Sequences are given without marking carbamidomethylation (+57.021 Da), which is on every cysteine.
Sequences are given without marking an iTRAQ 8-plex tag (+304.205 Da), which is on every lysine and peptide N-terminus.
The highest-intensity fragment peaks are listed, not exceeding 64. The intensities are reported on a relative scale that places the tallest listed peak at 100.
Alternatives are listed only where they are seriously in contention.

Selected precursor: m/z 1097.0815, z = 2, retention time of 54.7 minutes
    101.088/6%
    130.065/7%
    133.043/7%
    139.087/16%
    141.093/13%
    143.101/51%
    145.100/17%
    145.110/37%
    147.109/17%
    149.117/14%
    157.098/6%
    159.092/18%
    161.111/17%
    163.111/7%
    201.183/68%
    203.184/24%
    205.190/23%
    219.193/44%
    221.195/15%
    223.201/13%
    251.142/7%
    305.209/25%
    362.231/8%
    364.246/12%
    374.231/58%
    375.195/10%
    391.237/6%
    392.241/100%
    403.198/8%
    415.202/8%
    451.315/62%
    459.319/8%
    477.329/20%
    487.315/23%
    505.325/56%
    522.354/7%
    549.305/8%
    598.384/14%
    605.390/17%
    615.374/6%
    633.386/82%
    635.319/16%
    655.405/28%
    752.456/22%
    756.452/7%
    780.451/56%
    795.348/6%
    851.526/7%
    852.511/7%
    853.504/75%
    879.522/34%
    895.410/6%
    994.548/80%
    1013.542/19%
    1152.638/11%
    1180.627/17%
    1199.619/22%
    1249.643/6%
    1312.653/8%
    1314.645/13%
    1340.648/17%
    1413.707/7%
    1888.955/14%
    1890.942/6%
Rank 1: SIQFVDWCPTGFK
Confidence: 99%
Other contenders: none
Chemical formula: C88[13C]14H153N23[15N]2O26S
Calculated monoisotopic mass: 2192.1550 Da
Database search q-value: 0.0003
Measured neutral mass: 2192.148 Da
Interpreted peaks:
    101.088/6% "?"
    130.065/7% "?"
    133.043/7% "imm. C(cam)"
    139.087/16% "?"
    141.093/13% "?"
    143.101/51% "?"
    145.100/17% "?"
    145.110/37% "?"
    147.109/17% "?"
    149.117/14% "?"
    157.098/6% "?"
    159.092/18% "imm. W"
    161.111/17% "?"
    163.111/7% "?"
    201.183/68% "?"
    203.184/24% "?"
    205.190/23% "?"
    219.193/44% "?"
    221.195/15% "?"
    223.201/13% "?"
    251.142/7% "?"
    305.209/25% "whole tag"
    362.231/8% "?"
    364.246/12% "a1"
    374.231/58% "?"
    375.195/10% "?"
    391.237/6% "?"
    392.241/100% "b1"
    403.198/8% "int. PTGF"
    415.202/8% "?"
    451.315/62% "y1"
    459.319/8% "?"
    477.329/20% "a2"
    487.315/23% "b2-H2O"
    505.325/56% "b2"
    522.354/7% "?"
    549.305/8% "?"
    598.384/14% "y2"
    605.390/17% "a3"
    615.374/6% "b3-H2O"
    633.386/82% "b3"
    635.319/16% "?"
    655.405/28% "y3"
    752.456/22% "a4"
    756.452/7% "y4"
    780.451/56% "b4"
    795.348/6% "?"
    851.526/7% "a5"
    852.511/7% "?"
    853.504/75% "y5"
    879.522/34% "b5"
    895.410/6% "?"
    994.548/80% "b6"
    1013.542/19% "y6"
    1152.638/11% "a7"
    1180.627/17% "b7"
    1199.619/22% "y7"
    1249.643/6% "?"
    1312.653/8% "a8"
    1314.645/13% "y8"
    1340.648/17% "b8"
    1413.707/7% "y9"
    1888.955/14% "?"
    1890.942/6% "?"

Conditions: Proteins were proteolysed with trypsin. Mass spectrometer used: Q Exactive.